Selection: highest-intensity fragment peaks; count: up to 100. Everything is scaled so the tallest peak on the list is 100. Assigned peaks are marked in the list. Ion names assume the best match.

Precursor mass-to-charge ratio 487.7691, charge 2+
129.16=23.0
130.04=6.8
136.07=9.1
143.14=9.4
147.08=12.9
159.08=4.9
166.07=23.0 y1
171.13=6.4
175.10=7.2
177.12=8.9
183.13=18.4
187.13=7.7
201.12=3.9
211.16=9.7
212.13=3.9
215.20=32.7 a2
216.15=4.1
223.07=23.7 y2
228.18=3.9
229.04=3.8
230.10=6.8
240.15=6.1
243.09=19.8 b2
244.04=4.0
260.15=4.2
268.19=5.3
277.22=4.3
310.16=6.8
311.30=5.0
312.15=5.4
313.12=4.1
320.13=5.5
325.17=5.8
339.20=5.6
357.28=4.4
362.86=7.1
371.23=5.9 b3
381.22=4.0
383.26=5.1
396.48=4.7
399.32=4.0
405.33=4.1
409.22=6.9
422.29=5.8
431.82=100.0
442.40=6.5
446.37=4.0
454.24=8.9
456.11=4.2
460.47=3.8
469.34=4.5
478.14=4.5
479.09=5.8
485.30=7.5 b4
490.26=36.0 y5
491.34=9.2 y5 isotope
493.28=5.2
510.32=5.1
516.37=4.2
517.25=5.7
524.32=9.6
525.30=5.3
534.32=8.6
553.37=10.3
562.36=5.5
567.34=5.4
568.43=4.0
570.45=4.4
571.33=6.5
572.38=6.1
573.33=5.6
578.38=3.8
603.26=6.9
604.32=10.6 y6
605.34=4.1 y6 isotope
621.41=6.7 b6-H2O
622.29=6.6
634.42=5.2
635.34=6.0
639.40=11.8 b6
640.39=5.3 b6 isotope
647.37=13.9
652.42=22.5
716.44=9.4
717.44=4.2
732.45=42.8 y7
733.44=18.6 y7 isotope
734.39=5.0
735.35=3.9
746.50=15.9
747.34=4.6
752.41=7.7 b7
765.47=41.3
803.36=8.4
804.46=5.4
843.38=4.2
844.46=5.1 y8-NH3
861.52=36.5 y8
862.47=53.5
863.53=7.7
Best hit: IEKNPGLGF
Reliability: 0.99
Alternatives: n/a
PTMs: none | Calculated monoisotopic mass: 973.5233 Da | Bond coverage: 7 of 8 | Protein match: Leucine-rich repeat-containing protein 7 (LRRC7, Q96NW7) | Protein positions: 1451-1459 | Protein's organism: Homo sapiens | Residues the ladder does not order: P5-G6

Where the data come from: Sample organism: Homo sapiens. Recorded for this sample: strain: HEK293T; material: cells; treatment: biotin; extract: streptavidin pull-down of biotinylated proteins. The protease used was trypsin. MS/MS on Orbitrap Fusion, fragmentation by HCD. Expect fragment mass errors of up to 0.5 m/z.